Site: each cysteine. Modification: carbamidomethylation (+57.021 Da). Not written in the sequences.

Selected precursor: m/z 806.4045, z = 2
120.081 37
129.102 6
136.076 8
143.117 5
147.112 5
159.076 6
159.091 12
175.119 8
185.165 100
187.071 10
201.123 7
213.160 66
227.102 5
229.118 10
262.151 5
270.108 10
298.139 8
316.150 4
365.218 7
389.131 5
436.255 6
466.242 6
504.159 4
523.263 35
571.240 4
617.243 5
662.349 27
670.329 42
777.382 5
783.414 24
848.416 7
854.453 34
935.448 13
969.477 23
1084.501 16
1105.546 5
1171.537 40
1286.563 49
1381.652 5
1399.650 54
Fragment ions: {"120.081": "immonium F", "159.076": "internal DA-CO", "175.119": "y1", "185.165": "a2", "187.071": "internal DA", "201.123": "internal LD-CO", "213.160": "b2", "229.118": "internal LD", "262.151": "y2", "298.139": "internal LDS-H2O", "316.150": "internal LDS", "389.131": "internal SDDA", "466.242": "y4", "523.263": "y5", "670.329": "y6", "783.414": "y7", "854.453": "y8", "969.477": "y9", "1084.501": "y10", "1171.537": "y11", "1286.563": "y12", "1399.650": "y13"}
Best candidate: IVLDSDDALFGGFSR, high
Calculated monoisotopic mass: 1610.7940 Da; Error: +0.3 ppm; Explained intensity: 81%; Backbone bonds with an ion: 12 of 14; Observed mass: 1610.794 Da; Stretches of unproven order: I1-V2, G12-F13

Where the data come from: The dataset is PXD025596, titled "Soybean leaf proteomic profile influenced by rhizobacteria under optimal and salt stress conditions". The sample material stems from Glycine max. The protease used was trypsin. Measured on Q Exactive HF.